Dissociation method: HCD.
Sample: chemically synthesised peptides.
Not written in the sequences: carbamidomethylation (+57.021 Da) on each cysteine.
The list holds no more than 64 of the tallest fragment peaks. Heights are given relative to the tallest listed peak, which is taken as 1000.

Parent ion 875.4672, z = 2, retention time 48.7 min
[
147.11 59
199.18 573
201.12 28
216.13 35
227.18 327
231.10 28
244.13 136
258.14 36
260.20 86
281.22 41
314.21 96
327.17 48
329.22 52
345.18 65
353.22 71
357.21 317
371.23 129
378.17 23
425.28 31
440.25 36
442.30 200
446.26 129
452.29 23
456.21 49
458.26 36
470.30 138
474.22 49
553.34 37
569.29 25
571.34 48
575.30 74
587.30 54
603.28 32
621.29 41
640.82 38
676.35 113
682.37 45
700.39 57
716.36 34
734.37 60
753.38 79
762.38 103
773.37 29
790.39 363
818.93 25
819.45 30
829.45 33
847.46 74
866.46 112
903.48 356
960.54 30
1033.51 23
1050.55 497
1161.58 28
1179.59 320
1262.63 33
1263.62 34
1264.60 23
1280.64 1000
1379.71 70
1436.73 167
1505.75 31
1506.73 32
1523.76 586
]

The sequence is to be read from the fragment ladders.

For precursor m/z 875.4672 and charge 2+: neutral mass 1748.920 Da.

y-ion ladder, read starting at the C-terminus, from H2O plus a proton (19.018):
y1 147.11: +128.09 = K
y2 260.20: +113.09 = L/I
y(n) 446.26: +186.06 = possibly W, or A + D, or E + G (order not shown)
y(n) 575.30: +129.04 = E
y(n) 676.35: +101.05 = T
y(n) 790.39: +114.04 = N
y(n) 903.48: +113.09 = L/I
y(n) 1050.55: +147.07 = F
y(n) 1179.59: +129.04 = E
y(n) 1280.64: +101.05 = T
y(n) 1379.71: +99.07 = V
y(n) 1436.73: +57.02 = G
y(n) 1523.76: +87.03 = S
From the final y ion to the whole peptide (MH+): 226.17 = perhaps L/I + L/I

b series from the N-terminal end, starting value H+ (1.007):
b2 227.18: +226.17 = perhaps L/I + L/I
b3 314.21: +87.03 = S
b4 371.23: +57.02 = G
b5 470.30: +99.07 = V
b6 571.34: +101.04 = T
b7 700.39: +129.05 = E
b8 847.46: +147.07 = F
b9 960.54: +113.08 = L/I

Sequence with mass gaps: <gap 226.17>SGVTEFLNTE<gap 186.06>LK. L = Leu or Ile.

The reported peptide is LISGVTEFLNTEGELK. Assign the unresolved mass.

The gap of 226.17 is LI, calculated 226.168.
The gap of 186.06 is GE, calculated 186.064.
Its calculated mass is 1748.920 Da, and the precursor gives 1748.920.

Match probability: 99%
Fragment annotation: 147.11: y1 +K | 260.20: y2 +L | 446.26: y4 +GE | 575.30: y5 +E | 676.35: y6 +T | 790.39: y7 +N | 903.48: y8 +L | 1050.55: y9 +F | 1179.59: y10 +E | 1280.64: y11 +T | 640.82: y11++ | 1379.71: y12 +V | 1436.73: y13 +G | 1523.76: y14 +S | 762.38: y14++ | 818.93: y15++ +I | 227.18: b2 +LI | 314.21: b3 +S | 371.23: b4 +G | 470.30: b5 +V | 571.34: b6 +T | 700.39: b7 +E | 847.46: b8 +F | 960.54: b9 +L | 773.37: y7-NH3 | 1161.58: y10-H2O | 1262.63: y11-H2O | 1263.62: y11-NH3 | 1505.75: y14-H2O | 1506.73: y14-NH3 | 753.38: y14-H2O++ | 353.22: b4-H2O | 452.29: b5-H2O | 553.34: b6-H2O | 682.37: b7-H2O | 829.45: b8-H2O | 199.18: a2 | 442.30: a5 | 866.46: precursor-H2O++ | 201.12: int IS | 231.10: int TE | 244.13: int SGV | 258.14: int ISG | 345.18: int SGVT | 357.21: int ISGV | 378.17: int TEF